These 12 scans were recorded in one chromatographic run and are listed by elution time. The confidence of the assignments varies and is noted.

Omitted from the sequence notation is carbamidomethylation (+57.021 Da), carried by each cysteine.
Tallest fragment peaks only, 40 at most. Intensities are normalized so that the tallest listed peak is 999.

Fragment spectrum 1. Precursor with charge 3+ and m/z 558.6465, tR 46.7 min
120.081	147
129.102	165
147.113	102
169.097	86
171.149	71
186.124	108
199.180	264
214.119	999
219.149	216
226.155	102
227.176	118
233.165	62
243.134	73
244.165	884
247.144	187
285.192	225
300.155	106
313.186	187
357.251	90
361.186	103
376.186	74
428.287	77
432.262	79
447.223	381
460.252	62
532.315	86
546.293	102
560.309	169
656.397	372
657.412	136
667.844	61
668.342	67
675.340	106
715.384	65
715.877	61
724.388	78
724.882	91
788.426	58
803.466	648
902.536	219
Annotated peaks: none
What it could be: no confident match
Precursor neutral mass: 1672.918 Da

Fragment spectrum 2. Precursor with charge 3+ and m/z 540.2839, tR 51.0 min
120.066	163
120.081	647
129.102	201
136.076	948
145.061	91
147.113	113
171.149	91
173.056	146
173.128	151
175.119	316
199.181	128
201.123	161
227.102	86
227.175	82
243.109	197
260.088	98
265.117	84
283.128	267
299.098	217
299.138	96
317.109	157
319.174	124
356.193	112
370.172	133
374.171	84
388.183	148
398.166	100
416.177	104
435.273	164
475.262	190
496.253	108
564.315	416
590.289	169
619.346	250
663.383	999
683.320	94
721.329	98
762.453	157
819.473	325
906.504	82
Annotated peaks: y1 (175.119), y3 (319.174), y5 (475.262), y6 (590.289), y7 (721.329), a2 (171.149)
What it could be:
1. VVNQLLTEMDGVSGR via the M+1 peak (85%)
2. something unlisted (15%)
Bond coverage: 5 of 14
Protein match: AAA+ ATPase domain-containing protein (PSYICH_LOCUS7031, A0A9P0CTB0)
Organism: Psylliodes chrysocephalus
Precursor neutral mass: 1617.830 Da (M+1 peak)

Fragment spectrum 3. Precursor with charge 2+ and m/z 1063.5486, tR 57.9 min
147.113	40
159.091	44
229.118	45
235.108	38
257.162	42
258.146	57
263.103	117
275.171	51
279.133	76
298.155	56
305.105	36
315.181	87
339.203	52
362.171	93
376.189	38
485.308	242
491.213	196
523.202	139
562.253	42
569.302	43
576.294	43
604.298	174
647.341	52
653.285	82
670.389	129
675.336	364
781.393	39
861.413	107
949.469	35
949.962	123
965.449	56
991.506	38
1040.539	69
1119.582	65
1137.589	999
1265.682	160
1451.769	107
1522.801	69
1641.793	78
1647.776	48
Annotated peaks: y1 (147.113), y2 (275.171), y4 (485.308), y7 (670.389), y11 (1040.539), y12 (1137.589), y12^2 (569.302), y13 (1265.682), y14 (1451.769), y15 (1522.801), b2 (263.103), b3 (362.171), b4 (491.213), b5 (604.298), b6 (675.336), b7 (861.413), b16 (1641.793), y2-18 (257.162), y2-17 (258.146), y12-18 (1119.582), a2 (235.108), a6 (647.341), int VE (229.118), int WK (315.181), int PIQ (339.203), int FVE (376.189), immonium W (159.091)
What it could be:
1. DFVELAWKPPASDGGAPIQK (75%)
2. something unlisted (25%)
Precursor neutral mass: 2125.083 Da

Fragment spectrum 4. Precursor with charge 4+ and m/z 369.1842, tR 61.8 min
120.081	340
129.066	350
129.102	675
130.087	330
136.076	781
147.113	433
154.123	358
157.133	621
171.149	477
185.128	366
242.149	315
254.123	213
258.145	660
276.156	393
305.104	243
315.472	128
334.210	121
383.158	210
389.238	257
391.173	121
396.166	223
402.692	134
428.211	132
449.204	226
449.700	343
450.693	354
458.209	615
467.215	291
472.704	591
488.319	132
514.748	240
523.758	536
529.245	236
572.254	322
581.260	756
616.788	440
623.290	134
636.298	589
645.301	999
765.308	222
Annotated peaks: y1 (147.113), y2 (276.156), y3 (389.238), y7^2 (467.215), y8^2 (523.758), y10^2 (616.788), y11^2 (645.301), b2 (185.128), b3 (242.149), b5 (428.211), y1-18 (129.102), y1-17 (130.087), y2-18 (258.145), y7-18^2 (458.209), y8-18^2 (514.748), y11-18^2 (636.298), a2 (157.133), int AG (129.066), immonium Y (136.076)
What it could be:
1. LAGADIETYLLEK, carrying a calcium ion in place of two protons (+37.947 Da) at an undetermined site (90%)
Protein match: Myosin heavy chain, muscle (PSYICH_LOCUS1747, A0A9P0CBR1)
Organism: Psylliodes chrysocephalus
Precursor neutral mass: 1472.708 Da

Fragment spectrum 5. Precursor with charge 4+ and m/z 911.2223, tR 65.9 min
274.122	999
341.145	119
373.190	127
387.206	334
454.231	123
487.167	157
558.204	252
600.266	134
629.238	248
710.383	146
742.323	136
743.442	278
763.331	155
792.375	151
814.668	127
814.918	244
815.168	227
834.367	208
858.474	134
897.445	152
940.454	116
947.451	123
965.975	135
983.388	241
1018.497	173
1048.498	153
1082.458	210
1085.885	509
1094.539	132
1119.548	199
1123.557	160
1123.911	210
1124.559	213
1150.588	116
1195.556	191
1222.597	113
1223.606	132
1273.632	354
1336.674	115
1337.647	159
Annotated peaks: y7 (743.442), y8 (858.474), y9 (1018.497), y10 (1119.548), y23^2 (1273.632), y29^3 (1085.885), y29^4 (814.668), b2 (274.122), b3 (387.206), int PNE (341.145), int IPNE (454.231), int PNELKQ (710.383), y29^4 isotope (814.918), y29^4 2nd isotope (815.168)
What it could be:
1. CIIPNELKQPGVIDSHLVMHQLTCN(+0.98)GVLEGIR (60%)
2. something unlisted (40%)
Precursor neutral mass: 3640.860 Da

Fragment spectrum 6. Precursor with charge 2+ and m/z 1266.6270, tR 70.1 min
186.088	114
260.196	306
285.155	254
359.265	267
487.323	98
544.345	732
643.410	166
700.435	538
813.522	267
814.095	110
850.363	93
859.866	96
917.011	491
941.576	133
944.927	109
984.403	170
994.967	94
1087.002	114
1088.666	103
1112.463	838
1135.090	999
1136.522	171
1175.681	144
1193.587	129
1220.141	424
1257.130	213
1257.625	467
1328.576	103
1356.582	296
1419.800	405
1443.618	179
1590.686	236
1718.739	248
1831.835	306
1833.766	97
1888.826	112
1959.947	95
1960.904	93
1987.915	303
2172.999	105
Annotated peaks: y2 (260.196), y3 (359.265), y4 (487.323), y5 (544.345), y6 (643.410), y7 (700.435), y8 (813.522), y9 (941.576), y11 (1175.681), y13 (1419.800), y16^2 (917.011), y20^2 (1135.090), b8 (984.403), b9 (1112.463), b11 (1356.582), b12 (1443.618), b13 (1590.686), b14 (1718.739), b15 (1831.835), b16^2 (944.927), b17 (1987.915), b19 (2172.999), b19^2 (1087.002), p-18^2 (1257.130), p-17^2 (1257.625), int GQ (186.088), int VGQ (285.155)
What it could be:
1. FDSSFDREQPFSFQLGVGQVIK via the M+1 peak (99%)
Bond coverage: 14 of 21
Protein match: peptidylprolyl isomerase (PSYICH_LOCUS13181, A0A9P0D1L7)
Organism: Psylliodes chrysocephalus
Precursor neutral mass: 2531.239 Da (M+1 peak)

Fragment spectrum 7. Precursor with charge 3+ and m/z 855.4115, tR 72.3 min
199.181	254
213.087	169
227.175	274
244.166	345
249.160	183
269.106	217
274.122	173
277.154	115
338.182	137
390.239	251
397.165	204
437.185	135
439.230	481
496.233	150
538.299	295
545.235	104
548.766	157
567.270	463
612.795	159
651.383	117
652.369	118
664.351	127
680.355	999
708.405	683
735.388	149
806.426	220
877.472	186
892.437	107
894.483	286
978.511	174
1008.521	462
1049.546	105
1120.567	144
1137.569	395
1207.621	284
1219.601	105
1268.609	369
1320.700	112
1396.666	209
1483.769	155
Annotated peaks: y2 (338.182), y3 (439.230), y4 (538.299), y5 (651.383), y6 (708.405), y7 (894.483), y8 (1008.521), y9 (1137.569), y10 (1268.609), y12 (1396.666), b2 (269.106), b3 (397.165), b4 (496.233), b5 (567.270), b6 (680.355), b8 (892.437), b10^2 (548.766), b12^2 (612.795), int PD (213.087), int PDFGAG (545.235)
What it could be:
1. MHQVAIPDFGAGAMENWGLVTYR via the M+1 peak (99%)
Bond coverage: 18 of 22
Precursor neutral mass: 2563.213 Da (M+1 peak)

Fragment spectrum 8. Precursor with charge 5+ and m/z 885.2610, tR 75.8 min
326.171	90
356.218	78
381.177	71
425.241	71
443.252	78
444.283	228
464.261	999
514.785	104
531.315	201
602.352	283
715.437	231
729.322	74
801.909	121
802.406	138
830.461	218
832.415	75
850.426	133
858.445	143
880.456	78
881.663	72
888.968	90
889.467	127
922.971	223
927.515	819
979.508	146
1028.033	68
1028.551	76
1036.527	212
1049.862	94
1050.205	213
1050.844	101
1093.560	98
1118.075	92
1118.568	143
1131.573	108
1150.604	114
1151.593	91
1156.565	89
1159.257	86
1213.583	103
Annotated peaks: y4 (444.283), y5 (531.315), y6 (602.352), y7 (715.437), y8 (830.461), y9 (927.515), y9^2 (464.261), y10 (1028.551), y10^2 (514.785), y17^2 (888.968), y21^2 (1118.075), b3 (356.218), b4 (443.252), b14^2 (801.909), b15^2 (858.445), b16^2 (922.971), b17^2 (979.508), b18^2 (1036.527), b20^2 (1150.604), b28^3 (1049.862), b4-18 (425.241), b18-17^2 (1028.033), int PDL (326.171), b14^2 isotope (802.406), y17^2 isotope (889.467), b28^3 isotope (1050.205), y21^2 isotope (1118.568)
What it could be:
1. ELLSPDKDAKYDQVIEINLDTLEPHVNGPFTPDLASPISK via the M+3 peak (75%)
2. ELLSPDKDAKYDQVIEINLDTLEPHVN(+0.98)GPFTPDLASPISK via the M+2 peak (10%)
Deamidation and a 13C precursor both add about 1 Da.
Protein match: Aconitate hydratase, mitochondrial (PSYICH_LOCUS15597, A0A9P0GMS2)
Organism: Psylliodes chrysocephalus
Precursor neutral mass: 4421.269 Da (M+3 peak)

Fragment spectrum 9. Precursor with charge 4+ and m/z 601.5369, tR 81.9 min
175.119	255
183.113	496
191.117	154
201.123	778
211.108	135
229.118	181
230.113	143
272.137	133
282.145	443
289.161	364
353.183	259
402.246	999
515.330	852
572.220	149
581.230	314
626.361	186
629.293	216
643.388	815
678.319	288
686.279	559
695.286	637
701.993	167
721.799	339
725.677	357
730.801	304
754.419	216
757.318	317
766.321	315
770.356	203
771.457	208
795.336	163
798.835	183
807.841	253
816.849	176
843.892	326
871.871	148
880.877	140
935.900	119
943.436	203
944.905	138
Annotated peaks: y1 (175.119), y2 (289.161), y3 (402.246), y4 (515.330), y5 (643.388), y14^2 (770.356), y15^2 (843.892), y17^2 (943.436), b2 (229.118), y2-17 (272.137), y5-17 (626.361), y6-17 (754.419), b2-18 (211.108), b3-18 (282.145), b4-18 (353.183), a2 (201.123), int TQ (230.113)
What it could be:
1. EVAAFAQFGSDLDAATQQLLNR plus a calcium ion in place of two protons (+37.947 Da), site not determined (40%)
2. something unlisted (60%)
Precursor neutral mass: 2402.118 Da

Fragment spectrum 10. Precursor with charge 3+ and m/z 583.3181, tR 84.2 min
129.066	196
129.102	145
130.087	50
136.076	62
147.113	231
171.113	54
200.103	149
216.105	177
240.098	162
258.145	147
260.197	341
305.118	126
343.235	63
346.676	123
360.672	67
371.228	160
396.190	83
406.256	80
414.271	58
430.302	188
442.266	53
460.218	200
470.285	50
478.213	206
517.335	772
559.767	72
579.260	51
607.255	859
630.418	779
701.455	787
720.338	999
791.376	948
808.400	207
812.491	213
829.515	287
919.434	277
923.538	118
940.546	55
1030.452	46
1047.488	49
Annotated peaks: none
What it could be: no peptide assigned
Precursor neutral mass: 1746.932 Da

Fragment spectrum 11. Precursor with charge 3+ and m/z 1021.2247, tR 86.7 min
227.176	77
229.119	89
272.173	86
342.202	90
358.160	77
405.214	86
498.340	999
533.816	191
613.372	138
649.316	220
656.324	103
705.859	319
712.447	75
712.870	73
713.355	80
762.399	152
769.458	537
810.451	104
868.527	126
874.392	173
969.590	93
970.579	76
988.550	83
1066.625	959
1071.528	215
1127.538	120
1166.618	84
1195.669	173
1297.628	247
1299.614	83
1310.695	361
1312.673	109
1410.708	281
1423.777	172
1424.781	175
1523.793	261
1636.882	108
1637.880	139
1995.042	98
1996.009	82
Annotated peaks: y4 (498.340), y5 (613.372), y7 (769.458), y8 (868.527), y10 (1066.625), y10^2 (533.816), y11 (1195.669), y12 (1310.695), y13 (1423.777), b4 (405.214), b10 (1071.528), b12 (1297.628), b12^2 (649.316), b13 (1410.708), b13^2 (705.859), b14 (1523.793), b14^2 (762.399), b15 (1636.882), int LL (227.176), int LD (229.119), int ILD (342.202), int LDE (358.160), y13 isotope (1424.781), b15 isotope (1637.880)
What it could be:
1. VSFAVALMHDPELLILDEPTVGVDPLLR via the M+2 peak (99%)
Bond coverage: 13 of 27
Protein match: Uncharacterized protein (PSYICH_LOCUS2187, A0A9P0G875)
Organism: Psylliodes chrysocephalus
Precursor neutral mass: 3060.652 Da (M+2 peak)

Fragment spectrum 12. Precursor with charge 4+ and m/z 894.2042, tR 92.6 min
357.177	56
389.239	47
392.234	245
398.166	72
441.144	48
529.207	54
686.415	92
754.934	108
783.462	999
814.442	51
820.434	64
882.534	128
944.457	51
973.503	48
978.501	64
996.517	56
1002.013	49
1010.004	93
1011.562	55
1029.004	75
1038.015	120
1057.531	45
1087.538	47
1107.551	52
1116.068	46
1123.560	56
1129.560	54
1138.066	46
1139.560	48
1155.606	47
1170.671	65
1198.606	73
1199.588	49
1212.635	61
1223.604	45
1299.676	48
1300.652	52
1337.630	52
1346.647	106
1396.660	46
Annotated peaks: y3 (389.239), y6 (686.415), y7 (783.462), y7^2 (392.234), y8 (882.534), y9 (1011.562), y11 (1155.606), y12 (1212.635), y13 (1299.676), y20^2 (1010.004), y22^2 (1123.560), y24^2 (1223.604), b9 (944.457), b10 (1057.531), b4-18 (398.166), b5-18 (529.207)
What it could be:
1. EASQMLNGLLASLNLPAAIEVTSGGSEVPPSILEK + a calcium ion in place of two protons (+37.947 Da) (site open) (40%)
2. something unlisted (60%)
Precursor neutral mass: 3572.788 Da

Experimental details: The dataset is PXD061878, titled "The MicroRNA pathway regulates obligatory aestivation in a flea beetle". Sample: Psylliodes chrysocephalus. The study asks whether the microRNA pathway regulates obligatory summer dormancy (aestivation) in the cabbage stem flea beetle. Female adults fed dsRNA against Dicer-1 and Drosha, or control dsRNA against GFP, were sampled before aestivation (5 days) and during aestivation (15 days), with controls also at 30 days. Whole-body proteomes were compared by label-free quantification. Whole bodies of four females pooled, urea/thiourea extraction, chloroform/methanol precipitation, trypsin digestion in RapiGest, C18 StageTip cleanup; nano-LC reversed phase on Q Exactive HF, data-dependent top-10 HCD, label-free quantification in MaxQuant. Experimental condition: material: whole body, adult females (pool of 4). Protein cleavage by trypsin. The technique used to fragment the peptides was HCD.